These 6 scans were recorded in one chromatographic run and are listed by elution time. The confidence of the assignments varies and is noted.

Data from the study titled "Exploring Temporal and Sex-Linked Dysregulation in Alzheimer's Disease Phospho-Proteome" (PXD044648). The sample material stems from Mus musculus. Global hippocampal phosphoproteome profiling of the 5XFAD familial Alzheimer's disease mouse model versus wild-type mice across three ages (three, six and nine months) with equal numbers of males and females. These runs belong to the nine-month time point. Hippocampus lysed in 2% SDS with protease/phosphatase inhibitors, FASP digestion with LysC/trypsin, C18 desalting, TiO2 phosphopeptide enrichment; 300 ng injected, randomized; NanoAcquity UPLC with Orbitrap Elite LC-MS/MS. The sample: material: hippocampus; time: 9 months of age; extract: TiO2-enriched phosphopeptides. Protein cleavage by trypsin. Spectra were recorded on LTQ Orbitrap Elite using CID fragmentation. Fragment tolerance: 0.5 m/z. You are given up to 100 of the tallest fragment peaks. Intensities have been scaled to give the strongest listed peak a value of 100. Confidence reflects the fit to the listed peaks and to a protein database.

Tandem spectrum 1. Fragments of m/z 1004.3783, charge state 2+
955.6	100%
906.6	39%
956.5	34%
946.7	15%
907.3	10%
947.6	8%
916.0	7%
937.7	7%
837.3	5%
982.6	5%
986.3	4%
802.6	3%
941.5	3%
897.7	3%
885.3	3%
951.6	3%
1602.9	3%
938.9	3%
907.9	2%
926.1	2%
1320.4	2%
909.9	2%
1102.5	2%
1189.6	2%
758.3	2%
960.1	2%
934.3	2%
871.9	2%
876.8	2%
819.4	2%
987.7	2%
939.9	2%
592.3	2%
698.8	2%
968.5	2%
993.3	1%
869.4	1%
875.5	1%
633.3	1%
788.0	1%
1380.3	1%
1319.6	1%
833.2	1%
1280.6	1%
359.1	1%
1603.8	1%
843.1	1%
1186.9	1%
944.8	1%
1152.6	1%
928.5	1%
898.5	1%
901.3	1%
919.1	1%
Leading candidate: THS[+79.9663]REQSSQES[+79.9663]GEETR (moderate, 65%); alternatively T[+79.9663]HSREQSSQES[+79.9663]GEETR (very low, 10%); alternatively THS[+79.9663]REQSSQESGEET[+79.9663]R (very low, 10%); alternatively THSREQS[+79.9663]SQES[+79.9663]GEETR (very low, 5%)
Peak annotations for the leading candidate: 885.3 (y14++) | 906.6 (b7) | 955.6 (prec-H3PO4++) | 1152.6 (b10-H3PO4) | 1319.6 (b11-H3PO4) | 1602.9 (y13)

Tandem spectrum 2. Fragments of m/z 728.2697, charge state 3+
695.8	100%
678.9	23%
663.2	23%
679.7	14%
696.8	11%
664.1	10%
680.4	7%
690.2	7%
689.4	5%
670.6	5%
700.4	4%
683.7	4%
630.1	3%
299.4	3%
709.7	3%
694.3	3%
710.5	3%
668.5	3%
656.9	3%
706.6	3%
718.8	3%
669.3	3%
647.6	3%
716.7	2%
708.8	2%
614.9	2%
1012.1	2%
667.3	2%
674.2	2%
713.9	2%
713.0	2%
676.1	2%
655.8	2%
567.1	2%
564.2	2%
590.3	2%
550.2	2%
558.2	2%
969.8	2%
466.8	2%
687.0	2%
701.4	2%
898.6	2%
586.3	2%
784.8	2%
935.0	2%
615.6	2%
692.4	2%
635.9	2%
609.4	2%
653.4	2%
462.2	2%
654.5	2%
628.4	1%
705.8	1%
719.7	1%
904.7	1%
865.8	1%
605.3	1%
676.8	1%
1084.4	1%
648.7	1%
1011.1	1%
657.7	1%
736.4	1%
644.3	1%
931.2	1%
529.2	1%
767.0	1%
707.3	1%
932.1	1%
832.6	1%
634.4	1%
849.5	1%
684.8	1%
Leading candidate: SGRQES[+79.9663]DEDS[+79.9663]DSDQPSRK (very low, 25%); alternatively SGRQESDEDS[+79.9663]DSDQPS[+79.9663]RK (very low, 15%); alternatively S[+79.9663]GRQESDEDS[+79.9663]DSDQPSRK (very low, 10%); alternatively SGRQESDEDS[+79.9663]DS[+79.9663]DQPSRK (very low, 5%)
Peak annotations for the leading candidate: 663.2 (y11-H2O++) | 683.7 (b11++) | 695.8 (prec-H3PO4+++)

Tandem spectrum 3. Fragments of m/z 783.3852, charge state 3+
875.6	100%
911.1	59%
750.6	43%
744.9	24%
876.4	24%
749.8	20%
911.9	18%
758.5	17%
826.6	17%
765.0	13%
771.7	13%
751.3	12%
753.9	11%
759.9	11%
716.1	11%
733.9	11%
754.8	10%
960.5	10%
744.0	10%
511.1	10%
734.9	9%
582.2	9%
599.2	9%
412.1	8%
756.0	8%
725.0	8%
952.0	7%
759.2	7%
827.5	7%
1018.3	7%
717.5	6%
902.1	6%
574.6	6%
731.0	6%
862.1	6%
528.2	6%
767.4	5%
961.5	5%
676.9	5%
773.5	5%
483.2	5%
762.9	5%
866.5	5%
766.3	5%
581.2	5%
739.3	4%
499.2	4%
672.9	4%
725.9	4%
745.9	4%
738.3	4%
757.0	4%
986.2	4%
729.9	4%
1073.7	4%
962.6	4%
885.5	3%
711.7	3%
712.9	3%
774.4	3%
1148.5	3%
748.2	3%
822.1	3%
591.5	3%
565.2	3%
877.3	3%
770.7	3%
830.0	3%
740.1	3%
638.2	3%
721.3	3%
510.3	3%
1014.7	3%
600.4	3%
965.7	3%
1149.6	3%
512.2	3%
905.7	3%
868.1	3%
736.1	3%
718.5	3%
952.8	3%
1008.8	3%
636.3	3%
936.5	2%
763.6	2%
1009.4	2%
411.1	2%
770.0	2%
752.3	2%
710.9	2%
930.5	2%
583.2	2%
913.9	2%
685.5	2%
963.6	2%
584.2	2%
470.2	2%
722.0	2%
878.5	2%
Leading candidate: QGQDVAPPPNPVPQRTS[+79.9663]PTGPK (high, 90%); alternatively QGQDVAPPPNPVPQRT[+79.9663]SPTGPK (very low, 10%)
Modifications: phosphorylation on S17 | Share of listed intensity explained: 35% | Backbone bonds with an ion: 5 of 21
Peak annotations for the leading candidate: 412.1 (b4-NH3) | 499.2 (y5) | 511.1 (b5-NH3) | 512.2 (b5-NH3 isotope) | 528.2 (b5) | 582.2 (b6-NH3) | 583.2 (b6-NH3 isotope) | 599.2 (b6) | 750.6 (prec-H3PO4+++) | 875.6 (y16++) | 911.1 (y17++) | 960.5 (y18++) | 1148.5 (y10)

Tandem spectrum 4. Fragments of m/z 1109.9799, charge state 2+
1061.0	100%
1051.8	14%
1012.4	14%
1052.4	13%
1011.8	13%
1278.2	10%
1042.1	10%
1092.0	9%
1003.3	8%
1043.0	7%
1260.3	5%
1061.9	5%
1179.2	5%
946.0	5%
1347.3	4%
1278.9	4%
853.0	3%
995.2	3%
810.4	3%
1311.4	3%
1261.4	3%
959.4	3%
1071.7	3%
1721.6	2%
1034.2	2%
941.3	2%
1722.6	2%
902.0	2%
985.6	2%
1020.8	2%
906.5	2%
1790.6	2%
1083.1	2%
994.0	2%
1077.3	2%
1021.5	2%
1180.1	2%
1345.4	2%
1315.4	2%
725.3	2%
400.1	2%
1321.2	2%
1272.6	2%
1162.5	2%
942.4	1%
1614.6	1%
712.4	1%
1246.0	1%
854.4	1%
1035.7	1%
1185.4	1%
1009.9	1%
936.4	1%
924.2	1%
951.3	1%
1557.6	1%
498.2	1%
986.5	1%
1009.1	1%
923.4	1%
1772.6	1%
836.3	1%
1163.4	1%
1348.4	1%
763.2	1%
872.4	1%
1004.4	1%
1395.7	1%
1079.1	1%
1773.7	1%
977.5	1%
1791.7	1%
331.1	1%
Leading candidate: TESVTSGPLSPEGS[+79.9663]PSKS[+79.9663]PSK (high, 85%); alternatively TESVTSGPLSPEGS[+79.9663]PSKSPS[+79.9663]K (very low, 10%)
Modifications: phosphorylation on S14 and phosphorylation on S18 | Share of listed intensity explained: 45% | Backbone bonds with an ion: 6 of 20
Peak annotations for the leading candidate: 331.1 (y3) | 400.1 (y4-H3PO4) | 810.4 (y7) | 941.3 (b10-H2O) | 942.4 (b10-H2O isotope) | 946.0 (y19-H3PO4++) | 959.4 (b10) | 1034.2 (y9) | 1061.0 (prec-H3PO4++) | 1185.4 (b12) | 1260.3 (y11) | 1261.4 (y11 isotope) | 1311.4 (b14-H3PO4) | 1347.3 (y12) | 1348.4 (y12 isotope) | 1721.6 (b17) | 1722.6 (b17 isotope) | 1790.6 (b18-H3PO4) | 1791.7 (b18-H3PO4 isotope)

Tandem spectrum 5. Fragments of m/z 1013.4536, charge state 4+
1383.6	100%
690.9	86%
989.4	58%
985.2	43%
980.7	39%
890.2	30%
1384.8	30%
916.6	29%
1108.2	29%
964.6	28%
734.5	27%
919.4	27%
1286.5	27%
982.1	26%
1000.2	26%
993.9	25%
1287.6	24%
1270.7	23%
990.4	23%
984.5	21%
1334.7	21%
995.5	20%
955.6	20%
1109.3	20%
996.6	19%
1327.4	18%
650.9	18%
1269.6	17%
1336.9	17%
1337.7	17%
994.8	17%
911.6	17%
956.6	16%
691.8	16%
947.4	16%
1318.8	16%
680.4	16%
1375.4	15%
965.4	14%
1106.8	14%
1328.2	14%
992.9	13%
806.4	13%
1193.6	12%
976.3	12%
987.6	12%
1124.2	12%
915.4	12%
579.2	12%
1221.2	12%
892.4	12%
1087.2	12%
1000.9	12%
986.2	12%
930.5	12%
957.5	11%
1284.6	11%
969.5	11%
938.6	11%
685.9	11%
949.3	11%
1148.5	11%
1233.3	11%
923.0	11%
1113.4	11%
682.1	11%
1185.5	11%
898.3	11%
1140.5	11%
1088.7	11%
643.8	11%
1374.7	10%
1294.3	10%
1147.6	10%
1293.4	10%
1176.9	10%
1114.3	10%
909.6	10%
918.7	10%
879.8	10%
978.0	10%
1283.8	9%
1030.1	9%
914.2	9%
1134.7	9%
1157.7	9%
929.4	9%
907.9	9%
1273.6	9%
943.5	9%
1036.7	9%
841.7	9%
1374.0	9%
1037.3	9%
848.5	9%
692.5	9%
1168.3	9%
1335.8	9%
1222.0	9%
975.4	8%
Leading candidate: NIQQDNSEAGTQPQVQTDGQQTSQSPPS[+79.9663]PELTSEESK (low, 60%); alternatively NIQQDNSEAGTQPQVQTDGQQTSQS[+79.9663]PPSPELTSEESK (very low, 20%)
Peak annotations for the leading candidate: 579.2 (y5) | 680.4 (y6) | 690.9 (y12++) | 929.4 (b8) | 978.0 (b18++) | 989.4 (prec-H3PO4++++) | 1000.2 (b9 or y19-H3PO4++) | 1134.7 (b21++) | 1185.5 (y11-H3PO4 or b22++) | 1221.2 (y22++) | 1270.7 (y23++) | 1286.5 (b12) | 1287.6 (b12 isotope) | 1334.7 (y24++)

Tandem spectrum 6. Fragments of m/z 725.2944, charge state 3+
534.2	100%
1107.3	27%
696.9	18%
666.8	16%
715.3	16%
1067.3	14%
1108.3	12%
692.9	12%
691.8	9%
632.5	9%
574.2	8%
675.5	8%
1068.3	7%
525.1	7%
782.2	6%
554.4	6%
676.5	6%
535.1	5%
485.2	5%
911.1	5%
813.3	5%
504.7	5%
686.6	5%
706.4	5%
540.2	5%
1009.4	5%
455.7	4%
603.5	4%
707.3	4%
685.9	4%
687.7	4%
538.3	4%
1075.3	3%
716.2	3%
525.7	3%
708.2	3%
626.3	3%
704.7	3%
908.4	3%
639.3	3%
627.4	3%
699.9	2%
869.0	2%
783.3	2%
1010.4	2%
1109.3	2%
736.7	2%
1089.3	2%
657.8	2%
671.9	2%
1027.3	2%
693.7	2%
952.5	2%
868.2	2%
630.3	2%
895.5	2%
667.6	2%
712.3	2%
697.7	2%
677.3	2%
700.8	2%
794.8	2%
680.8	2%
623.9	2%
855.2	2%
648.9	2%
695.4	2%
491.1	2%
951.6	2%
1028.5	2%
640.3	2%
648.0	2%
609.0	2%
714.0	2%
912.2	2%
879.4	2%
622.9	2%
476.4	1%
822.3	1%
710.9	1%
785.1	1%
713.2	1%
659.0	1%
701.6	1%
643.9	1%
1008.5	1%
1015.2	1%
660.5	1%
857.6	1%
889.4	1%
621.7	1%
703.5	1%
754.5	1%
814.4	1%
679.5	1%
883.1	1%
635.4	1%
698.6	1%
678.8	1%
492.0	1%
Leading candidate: ASLS[+79.9663]PMDEPVPDSES[+79.9663]PVEK (moderate, 80%); alternatively AS[+79.9663]LSPMDEPVPDSES[+79.9663]PVEK (very low, 15%)
Peak annotations for the leading candidate: 534.2 (y9++) | 632.5 (y11++) | 692.9 (prec-H3PO4+++) | 696.9 (y12++) | 782.2 (b7) | 783.3 (b7 isotope) | 813.3 (b8-H3PO4) | 814.4 (b8-H3PO4 isotope) | 1009.4 (b10-H3PO4) | 1010.4 (b10-H3PO4 isotope) | 1067.3 (y9) | 1068.3 (y9 isotope) | 1089.3 (b10-H2O) | 1107.3 (b10) | 1108.3 (b10 isotope)